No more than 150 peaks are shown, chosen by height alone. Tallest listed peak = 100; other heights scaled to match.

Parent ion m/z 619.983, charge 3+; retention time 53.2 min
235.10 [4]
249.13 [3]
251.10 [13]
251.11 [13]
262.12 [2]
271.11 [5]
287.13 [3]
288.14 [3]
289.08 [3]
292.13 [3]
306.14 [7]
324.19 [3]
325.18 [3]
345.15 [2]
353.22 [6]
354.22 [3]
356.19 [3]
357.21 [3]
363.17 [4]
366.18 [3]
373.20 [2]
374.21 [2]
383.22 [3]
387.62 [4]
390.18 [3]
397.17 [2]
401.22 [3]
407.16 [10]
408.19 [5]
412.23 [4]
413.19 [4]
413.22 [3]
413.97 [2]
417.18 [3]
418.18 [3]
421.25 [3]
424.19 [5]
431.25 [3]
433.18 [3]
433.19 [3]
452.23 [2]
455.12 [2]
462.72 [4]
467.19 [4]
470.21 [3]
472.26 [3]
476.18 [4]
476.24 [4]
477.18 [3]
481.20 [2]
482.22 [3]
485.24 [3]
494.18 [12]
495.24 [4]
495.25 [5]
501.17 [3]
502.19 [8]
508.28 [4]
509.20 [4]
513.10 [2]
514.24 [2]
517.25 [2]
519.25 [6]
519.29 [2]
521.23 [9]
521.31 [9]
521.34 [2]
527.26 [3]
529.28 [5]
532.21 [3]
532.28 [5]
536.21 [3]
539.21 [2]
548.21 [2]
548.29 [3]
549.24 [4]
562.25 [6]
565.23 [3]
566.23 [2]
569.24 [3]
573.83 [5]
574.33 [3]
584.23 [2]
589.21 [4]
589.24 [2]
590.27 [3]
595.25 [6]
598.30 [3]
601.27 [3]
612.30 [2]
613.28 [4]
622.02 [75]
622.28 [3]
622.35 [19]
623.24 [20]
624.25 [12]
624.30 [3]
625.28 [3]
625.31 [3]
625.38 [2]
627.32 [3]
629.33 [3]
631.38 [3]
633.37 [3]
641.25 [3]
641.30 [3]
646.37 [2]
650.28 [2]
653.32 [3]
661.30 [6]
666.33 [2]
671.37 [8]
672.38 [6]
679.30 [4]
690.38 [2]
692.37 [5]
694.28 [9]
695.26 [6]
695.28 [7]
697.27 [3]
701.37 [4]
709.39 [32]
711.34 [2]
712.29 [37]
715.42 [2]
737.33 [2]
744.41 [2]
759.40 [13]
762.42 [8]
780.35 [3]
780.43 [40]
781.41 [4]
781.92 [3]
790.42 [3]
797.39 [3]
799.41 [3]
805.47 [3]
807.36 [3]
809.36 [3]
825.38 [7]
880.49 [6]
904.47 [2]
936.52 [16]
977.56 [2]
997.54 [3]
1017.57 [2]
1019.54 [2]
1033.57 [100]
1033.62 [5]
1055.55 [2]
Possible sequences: {"DYQSFAIPGVASTFNLK": "99%"}
Modified residues: none
Elemental formula: C86H128N20O26
Calculated mass: 1856.9309 Da
Explained intensity: 45%
Cleavages seen: 11 of 16
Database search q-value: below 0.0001
Neutral mass: 1856.927 Da
Order taken from the database: D1-Y2, G9-V10, F14-K17
Ion assignments: a2 = 251.10; int(FN) = 262.12; int(YQ) = 292.13; y3-NH3 = 357.21; b3 = 407.16; y8-H2O^2 = 431.25; b4-H2O = 476.18; b4 = 494.18; y10-H2O^2 = 508.28; y4 = 521.31; y11^2 = 573.83; y11^2+i = 574.33; y5 = 622.35; b5-H2O = 623.24; b5-H2O+i = 624.25; b5 = 641.25; y6-NH3 = 692.37; b6-H2O = 694.28; b6-NH3 = 695.26; b6-H2O+i = 695.28; y6 = 709.39; b6 = 712.29; y7-H2O = 762.42; y7 = 780.43; y15-H2O^2 = 781.41; y15-H2O^2+i = 781.92; y15^2 = 790.42; b7-H2O = 807.36; b7 = 825.38; y9 = 936.52; y10 = 1033.57

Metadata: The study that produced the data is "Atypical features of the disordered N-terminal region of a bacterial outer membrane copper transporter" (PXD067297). Sample organism: Caulobacter vibrioides NA1000. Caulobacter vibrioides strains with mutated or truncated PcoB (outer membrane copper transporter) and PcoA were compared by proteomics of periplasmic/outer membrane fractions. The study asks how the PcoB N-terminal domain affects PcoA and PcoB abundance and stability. Recorded for this sample: strain: NA1000; medium: PYE. Peptides were generated by digestion with trypsin. Spectrometer: timsTOF Pro.